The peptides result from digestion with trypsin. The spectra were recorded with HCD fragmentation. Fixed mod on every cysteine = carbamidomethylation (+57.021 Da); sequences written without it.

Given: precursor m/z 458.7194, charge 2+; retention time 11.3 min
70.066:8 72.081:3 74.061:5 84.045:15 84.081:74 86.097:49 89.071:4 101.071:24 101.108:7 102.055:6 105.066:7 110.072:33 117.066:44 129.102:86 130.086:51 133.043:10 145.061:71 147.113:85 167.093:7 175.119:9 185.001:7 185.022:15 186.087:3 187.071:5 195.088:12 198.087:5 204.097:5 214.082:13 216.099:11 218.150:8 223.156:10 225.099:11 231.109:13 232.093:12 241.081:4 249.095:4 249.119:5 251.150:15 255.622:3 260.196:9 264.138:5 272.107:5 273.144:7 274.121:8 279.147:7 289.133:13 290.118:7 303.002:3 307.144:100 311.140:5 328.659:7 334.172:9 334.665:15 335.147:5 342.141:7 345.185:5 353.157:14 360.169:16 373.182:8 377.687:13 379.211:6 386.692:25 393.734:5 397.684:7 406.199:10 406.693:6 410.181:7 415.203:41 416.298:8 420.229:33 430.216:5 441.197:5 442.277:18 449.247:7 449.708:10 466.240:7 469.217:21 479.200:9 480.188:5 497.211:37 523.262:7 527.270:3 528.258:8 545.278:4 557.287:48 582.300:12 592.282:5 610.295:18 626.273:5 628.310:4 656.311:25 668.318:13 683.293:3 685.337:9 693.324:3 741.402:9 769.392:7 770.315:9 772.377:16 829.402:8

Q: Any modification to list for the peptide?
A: Modifications to report: none.

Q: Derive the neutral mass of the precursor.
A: It is 915.424 Da, since (m/z − 1.00728) × 2 gives that value.

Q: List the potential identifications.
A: SGSQHICK
Estimated confidence: firm, 99%

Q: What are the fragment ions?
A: 84.045 imm. Q-NH3, 84.081 imm. K-NH3, 86.097 imm. L/I, 101.071 imm. Q, 101.108 imm. K, 110.072 imm. H, 117.066 a2, 129.102 y1-H2O, 130.086 y1-NH3, 133.043 imm. C(cam), 145.061 b2, 147.113 y1, 198.087 SQ-H2O internal, 204.097 a3, 214.082 b3-H2O, 216.099 SQ internal, 223.156 HI-CO internal, 232.093 b3, 251.150 HI internal, 274.121 IC internal, 279.147 y4²⁺, 289.133 y2-H2O, 290.118 y2-NH3, 307.144 y2, 334.665 y5-NH3²⁺, 335.147 SQH-H2O internal, 342.141 b4-H2O, 353.157 SQH internal, 377.687 y6-H2O²⁺, 379.211 QHI internal, 386.692 y6²⁺, 406.199 y7-H2O²⁺, 406.693 y7-NH3²⁺, 410.181 GSQH internal, 415.203 y7²⁺, 420.229 y3, 466.240 SQHI internal, 469.217 a5, 479.200 b5-H2O, 480.188 b5-NH3, 497.211 b5, 557.287 y4, 582.300 a6, 592.282 b6-H2O, 610.295 b6, 668.318 y5-NH3, 772.377 y6, 829.402 y7

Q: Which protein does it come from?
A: mRNA (2'-O-methyladenosine-N(6)-)-methyltransferase (PCIF1, Q9H4Z3), residues 620 to 627.

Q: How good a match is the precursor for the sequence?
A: The calculated m/z equals 458.7189; accordingly, the error equals +1.1 ppm.

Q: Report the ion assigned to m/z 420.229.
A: m/z 420.229 is y3: the last 3 residues (ICK), charge 1+.